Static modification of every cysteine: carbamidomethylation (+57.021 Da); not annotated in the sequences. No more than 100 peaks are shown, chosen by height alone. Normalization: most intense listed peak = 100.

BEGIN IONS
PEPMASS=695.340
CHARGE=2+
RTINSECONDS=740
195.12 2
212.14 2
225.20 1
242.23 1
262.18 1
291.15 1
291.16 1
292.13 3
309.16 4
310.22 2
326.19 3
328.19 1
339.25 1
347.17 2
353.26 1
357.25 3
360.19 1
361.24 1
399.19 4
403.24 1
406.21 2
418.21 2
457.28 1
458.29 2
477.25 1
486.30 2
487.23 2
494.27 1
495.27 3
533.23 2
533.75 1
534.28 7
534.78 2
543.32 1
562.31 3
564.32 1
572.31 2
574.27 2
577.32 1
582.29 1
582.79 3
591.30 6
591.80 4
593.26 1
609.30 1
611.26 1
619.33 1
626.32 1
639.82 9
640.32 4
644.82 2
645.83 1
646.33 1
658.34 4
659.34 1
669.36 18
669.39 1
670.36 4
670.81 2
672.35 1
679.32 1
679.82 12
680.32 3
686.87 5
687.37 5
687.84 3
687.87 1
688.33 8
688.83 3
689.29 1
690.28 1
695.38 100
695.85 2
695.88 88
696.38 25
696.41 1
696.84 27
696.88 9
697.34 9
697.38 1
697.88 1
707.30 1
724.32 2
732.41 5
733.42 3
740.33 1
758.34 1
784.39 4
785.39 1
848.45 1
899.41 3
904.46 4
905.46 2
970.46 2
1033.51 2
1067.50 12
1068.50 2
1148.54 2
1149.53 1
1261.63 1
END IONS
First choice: KLDEGDGISNWR - 0.99
Modifications: none | Formula: C59H92N18O21 | Calculated monoisotopic mass: 1388.6684 Da | Cleavages seen: 8 of 11 | Protein: Calcium-transporting ATPase 2 (PMC1, P38929) | Organism: Saccharomyces cerevisiae
Peaks accounted for: 225.20 b2-17, 242.23 b2, 339.25 b3-18, 357.25 b3, 361.24 y2, 457.28 y3-18, 486.30 b4, 543.32 b5, 562.31 y4, 640.32 b6-18, 658.34 b6, 659.34 b6 isotope, 697.38 b7-18, 732.41 y6, 904.46 y8, 905.46 y8 isotope, 1033.51 y9, 1148.54 y10, 1149.53 y10 isotope, 1261.63 y11

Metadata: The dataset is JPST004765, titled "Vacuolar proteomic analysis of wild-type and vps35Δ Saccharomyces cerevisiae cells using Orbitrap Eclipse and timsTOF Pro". The material is from Saccharomyces cerevisiae. Conditions of this sample: strain: BY4741; material: isolated vacuoles; genotype: vps35 deletion; time: stationary phase. Enzymatic digestion was performed using trypsin. Fragment m/z values are accurate only to about 0.5.